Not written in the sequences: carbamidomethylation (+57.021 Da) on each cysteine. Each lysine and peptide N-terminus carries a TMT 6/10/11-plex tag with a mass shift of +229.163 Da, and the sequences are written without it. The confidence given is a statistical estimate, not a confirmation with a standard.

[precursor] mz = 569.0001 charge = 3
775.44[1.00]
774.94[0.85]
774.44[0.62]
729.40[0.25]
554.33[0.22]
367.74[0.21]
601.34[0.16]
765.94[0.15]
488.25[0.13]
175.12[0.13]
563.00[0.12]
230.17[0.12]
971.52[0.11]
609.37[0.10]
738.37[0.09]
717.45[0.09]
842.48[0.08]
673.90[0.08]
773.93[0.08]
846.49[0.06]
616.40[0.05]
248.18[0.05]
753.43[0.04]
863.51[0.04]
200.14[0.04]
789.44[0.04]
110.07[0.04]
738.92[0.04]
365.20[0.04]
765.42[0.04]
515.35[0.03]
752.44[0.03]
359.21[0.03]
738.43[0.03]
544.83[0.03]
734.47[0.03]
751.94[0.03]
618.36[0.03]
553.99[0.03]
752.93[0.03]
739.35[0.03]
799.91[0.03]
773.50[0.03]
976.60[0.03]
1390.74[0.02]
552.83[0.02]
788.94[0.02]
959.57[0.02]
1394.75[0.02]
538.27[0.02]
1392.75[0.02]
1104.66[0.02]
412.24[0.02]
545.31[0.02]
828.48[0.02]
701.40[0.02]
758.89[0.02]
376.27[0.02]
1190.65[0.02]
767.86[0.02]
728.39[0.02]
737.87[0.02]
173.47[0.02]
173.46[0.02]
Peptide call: EEIQIETTKR 99%
Mods: only the fixed ones | Elemental formula: C68[13C]8H131N17[15N]2O24 | Calculated monoisotopic mass: 1703.9823 Da | Explained intensity: 36% | Backbone bonds with an ion: 7 of 9 | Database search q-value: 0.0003 | Observed mass: 1703.978 Da
Interpreted peaks:
m/z 175.12: y1
m/z 734.47: y4
m/z 367.74: y4++
m/z 863.51: y5
m/z 976.60: y6
m/z 1104.66: y7
m/z 552.83: y7++
m/z 609.37: y8++
m/z 673.90: y9++
m/z 359.21: b1
m/z 488.25: b2
m/z 601.34: b3
m/z 729.40: b4
m/z 842.48: b5
m/z 971.52: b6
m/z 765.94: b9++
m/z 515.35: y2-NH3
m/z 616.40: y3-NH3
m/z 717.45: y4-NH3
m/z 846.49: y5-NH3
m/z 959.57: y6-NH3
m/z 701.40: a4
m/z 563.00: p-H2O+++
m/z 230.17: cleaved tag

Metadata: Species sampled: Thermochaetoides thermophila. Sample details: strain: CGMCC 3.17990; material: mycelium; medium: CCM medium; time: 3 days growth; temperature: 30, 50 and 55 °C mixed in one TMT set; fraction: 11. Proteins were subjected to digestion with trypsin. The mass spectrometer used was Q Exactive Plus, with HCD as the fragmentation method.